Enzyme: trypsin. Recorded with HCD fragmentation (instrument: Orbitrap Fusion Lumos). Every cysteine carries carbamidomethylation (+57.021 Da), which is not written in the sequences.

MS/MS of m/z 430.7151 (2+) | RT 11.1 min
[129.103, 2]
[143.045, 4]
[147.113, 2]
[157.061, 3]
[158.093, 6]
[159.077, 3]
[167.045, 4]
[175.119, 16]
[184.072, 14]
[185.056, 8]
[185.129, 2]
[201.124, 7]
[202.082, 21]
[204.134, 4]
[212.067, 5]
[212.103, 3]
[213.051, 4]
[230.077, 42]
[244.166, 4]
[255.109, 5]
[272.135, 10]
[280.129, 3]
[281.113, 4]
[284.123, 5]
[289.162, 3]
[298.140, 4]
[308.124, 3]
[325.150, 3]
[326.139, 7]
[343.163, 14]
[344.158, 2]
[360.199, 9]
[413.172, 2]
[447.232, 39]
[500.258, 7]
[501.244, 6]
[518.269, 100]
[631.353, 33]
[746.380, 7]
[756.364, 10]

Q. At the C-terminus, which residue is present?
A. Arginine, R.

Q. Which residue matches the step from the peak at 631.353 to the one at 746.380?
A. Spacing 115.027 -> aspartate (D), residue mass 115.027.

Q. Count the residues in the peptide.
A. Peptide length = 8 residues.

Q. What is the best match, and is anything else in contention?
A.
#1 NDIASANR | 0.99

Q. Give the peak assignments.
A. 518.269 [y5]; 230.077 [b2]; 447.232 [y4]; 631.353 [y6]; 202.082 [a2]; 175.119 [y1]; 343.163 [b3]; 272.135 [y2-NH3]; 360.199 [y3]; 500.258 [y5-H2O]; 326.139 [b3-NH3]; 746.380 [y7]; 501.244 [y5-NH3]; 158.093 [y1-NH3]; 212.067 [b2-H2O]; 213.051 [b2-NH3]; 159.077 [internal-AS]; 289.162 [y2]; 325.150 [b3-H2O]; 344.158 [internal-ASAN]; 185.129 [internal-IA]

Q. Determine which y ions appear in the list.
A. y1, y2, y3, y4, y5, y6 and y7.

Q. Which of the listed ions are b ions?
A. b2 and b3.